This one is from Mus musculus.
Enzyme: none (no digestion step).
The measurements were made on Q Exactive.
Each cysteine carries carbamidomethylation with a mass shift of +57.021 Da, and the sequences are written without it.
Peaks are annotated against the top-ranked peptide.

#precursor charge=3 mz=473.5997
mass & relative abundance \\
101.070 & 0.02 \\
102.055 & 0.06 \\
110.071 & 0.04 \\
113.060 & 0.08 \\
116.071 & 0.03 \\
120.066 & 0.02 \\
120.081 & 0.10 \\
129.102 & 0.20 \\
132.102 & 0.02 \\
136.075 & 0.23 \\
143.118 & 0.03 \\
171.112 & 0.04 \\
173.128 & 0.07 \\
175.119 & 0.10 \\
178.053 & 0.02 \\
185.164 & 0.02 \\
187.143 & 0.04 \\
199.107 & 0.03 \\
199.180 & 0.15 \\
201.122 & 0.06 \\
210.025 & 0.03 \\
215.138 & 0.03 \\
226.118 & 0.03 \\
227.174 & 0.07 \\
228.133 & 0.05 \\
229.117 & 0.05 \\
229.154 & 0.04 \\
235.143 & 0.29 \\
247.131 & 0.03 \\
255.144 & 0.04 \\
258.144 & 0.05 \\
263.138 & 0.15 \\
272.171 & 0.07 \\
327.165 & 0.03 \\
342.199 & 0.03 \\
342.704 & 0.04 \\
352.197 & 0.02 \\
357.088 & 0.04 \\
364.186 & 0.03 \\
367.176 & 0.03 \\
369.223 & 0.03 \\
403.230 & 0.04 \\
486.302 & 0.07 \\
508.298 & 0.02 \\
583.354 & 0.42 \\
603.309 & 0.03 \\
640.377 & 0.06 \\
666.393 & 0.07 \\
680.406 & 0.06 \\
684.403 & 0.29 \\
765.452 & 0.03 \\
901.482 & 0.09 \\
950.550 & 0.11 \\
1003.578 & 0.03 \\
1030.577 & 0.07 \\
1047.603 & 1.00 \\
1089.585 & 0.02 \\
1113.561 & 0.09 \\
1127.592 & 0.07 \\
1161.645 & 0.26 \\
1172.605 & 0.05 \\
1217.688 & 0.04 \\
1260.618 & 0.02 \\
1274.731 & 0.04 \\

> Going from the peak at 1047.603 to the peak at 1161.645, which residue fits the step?
Difference 114.042, in line with asparagine (N) (residue mass 114.043).

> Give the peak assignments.
143.118	int GL-CO
171.112	int GL
175.119	y1
187.143	int IT-CO
199.107	int TP
215.138	int IT
228.133	int LN
255.144	y2-NH3
258.144	b3
272.171	y2
352.197	y3-NH3
369.223	y3
583.354	y5
680.406	y6
950.550	y9
1030.577	y10-NH3
1047.603	y10
1161.645	y11
1274.731	y12

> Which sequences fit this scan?
SGLNPGGRPITPPR
How sure: 0.99
Could also be: none

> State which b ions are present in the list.
b3.

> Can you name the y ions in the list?
y1, y2, y3, y5, y6, y9, y10, y11 and y12.